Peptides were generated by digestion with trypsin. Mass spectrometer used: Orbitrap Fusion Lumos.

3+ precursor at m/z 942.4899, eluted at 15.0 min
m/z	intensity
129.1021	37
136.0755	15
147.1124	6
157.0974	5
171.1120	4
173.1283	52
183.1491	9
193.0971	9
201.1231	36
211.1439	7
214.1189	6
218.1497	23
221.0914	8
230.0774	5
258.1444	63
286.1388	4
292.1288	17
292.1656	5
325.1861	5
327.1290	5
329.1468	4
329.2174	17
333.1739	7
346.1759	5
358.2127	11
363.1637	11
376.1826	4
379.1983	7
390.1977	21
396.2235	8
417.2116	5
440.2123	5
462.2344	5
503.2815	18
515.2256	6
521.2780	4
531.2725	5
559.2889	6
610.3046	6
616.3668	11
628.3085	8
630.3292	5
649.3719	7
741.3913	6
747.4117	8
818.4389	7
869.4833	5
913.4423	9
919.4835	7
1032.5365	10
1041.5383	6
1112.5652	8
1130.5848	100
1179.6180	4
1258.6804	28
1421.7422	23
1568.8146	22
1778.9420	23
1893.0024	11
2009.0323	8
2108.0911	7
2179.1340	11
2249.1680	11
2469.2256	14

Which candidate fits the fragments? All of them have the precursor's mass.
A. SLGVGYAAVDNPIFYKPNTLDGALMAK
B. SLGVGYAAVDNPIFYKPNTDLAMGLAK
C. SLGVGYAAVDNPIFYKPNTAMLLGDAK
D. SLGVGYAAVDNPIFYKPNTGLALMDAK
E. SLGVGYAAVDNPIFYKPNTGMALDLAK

Which one? C, SLGVGYAAVDNPIFYKPNTAMLLGDAK. A count of matched b and y ions gives 14 for A, 14 for B, 19 for C, 15 for D and 14 for E.

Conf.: confident, 99%
Identified fragments: 147.1124 y1, 218.1497 y2, 333.1739 y3, 390.1977 y4, 503.2815 y5, 616.3668 y6, 747.4117 y7, 919.4835 y9, 1130.5848 y11, 1258.6804 y12, 1421.7422 y13, 1568.8146 y14, 1778.9420 y16, 1893.0024 y17, 2249.1680 y21, 2469.2256 y23, 201.1231 b2, 258.1444 b3, 818.4389 b9, 129.1021 y1-H2O, 1112.5652 y11-H2O, 396.2235 b5-H2O, 559.2889 b6-H2O, 630.3292 b7-H2O, 173.1283 a2, 157.0974 internal-GV, 171.1120 internal-LG, 183.1491 internal-PI-CO, 193.0971 internal-GY-CO, 211.1439 internal-PI, 214.1189 internal-GVG, 221.0914 internal-GY, 230.0774 internal-DN, 286.1388 internal-AVD, 292.1288 internal-GYA, 292.1656 internal-YK, 325.1861 internal-NPI, 327.1290 internal-DNP, 329.1468 internal-VDN, 358.2127 internal-PIF, 363.1637 internal-GYAA, 440.2123 internal-DNPI, 515.2256 internal-PNTAM, 521.2780 internal-PIFY, 628.3085 internal-PNTAML, 649.3719 internal-PIFYK, 136.0755 immonium Y